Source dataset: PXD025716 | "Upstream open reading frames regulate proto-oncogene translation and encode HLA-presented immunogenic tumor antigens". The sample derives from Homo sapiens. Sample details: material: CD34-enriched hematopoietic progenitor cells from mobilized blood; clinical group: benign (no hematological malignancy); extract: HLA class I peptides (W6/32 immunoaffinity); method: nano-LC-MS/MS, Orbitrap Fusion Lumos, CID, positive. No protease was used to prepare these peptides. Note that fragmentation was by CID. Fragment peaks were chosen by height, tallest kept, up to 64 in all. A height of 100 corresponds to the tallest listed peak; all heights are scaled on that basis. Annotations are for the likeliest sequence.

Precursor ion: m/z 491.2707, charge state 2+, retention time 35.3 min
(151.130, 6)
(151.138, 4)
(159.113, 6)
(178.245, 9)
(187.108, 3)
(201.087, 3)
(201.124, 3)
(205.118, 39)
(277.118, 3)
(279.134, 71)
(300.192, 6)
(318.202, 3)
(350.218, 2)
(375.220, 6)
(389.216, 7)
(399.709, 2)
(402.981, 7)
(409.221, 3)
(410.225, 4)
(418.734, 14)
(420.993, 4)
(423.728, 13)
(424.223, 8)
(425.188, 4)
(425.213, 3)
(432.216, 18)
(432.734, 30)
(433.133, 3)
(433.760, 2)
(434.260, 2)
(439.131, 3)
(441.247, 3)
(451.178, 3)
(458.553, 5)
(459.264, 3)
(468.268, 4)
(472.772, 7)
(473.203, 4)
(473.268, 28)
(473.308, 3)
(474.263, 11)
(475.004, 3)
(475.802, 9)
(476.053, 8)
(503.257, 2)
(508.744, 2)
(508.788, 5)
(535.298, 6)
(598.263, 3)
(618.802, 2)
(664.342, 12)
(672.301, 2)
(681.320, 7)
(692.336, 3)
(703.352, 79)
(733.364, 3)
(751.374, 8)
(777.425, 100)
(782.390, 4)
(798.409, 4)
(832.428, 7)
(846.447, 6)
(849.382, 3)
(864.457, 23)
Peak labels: 777.425 (b(7)), 205.118 (y(2)), 432.734 (b(8)^2+), 864.457 (b(8)), 423.728 (b(8)-18^2+), 664.342 (b(6)), 751.374 (y(7)-18), 424.223 (b(8)-17^2+), 389.216 (b(7)^2+), 846.447 (b(8)-18), 300.192 (y(3)-18), 535.298 (b(5)), 187.108 (y(2)-18), 318.202 (y(3)), 201.124 (internal IS), 350.218 (b(3))
Proposed sequence: VLHGQEISV (confidence 99%)
Error: -2.3 ppm | Share of listed intensity explained: 41% | Protein's organism: Homo sapiens | Neutral mass: 980.527 Da | Residues the ladder does not order: V1-H3, G4-Q5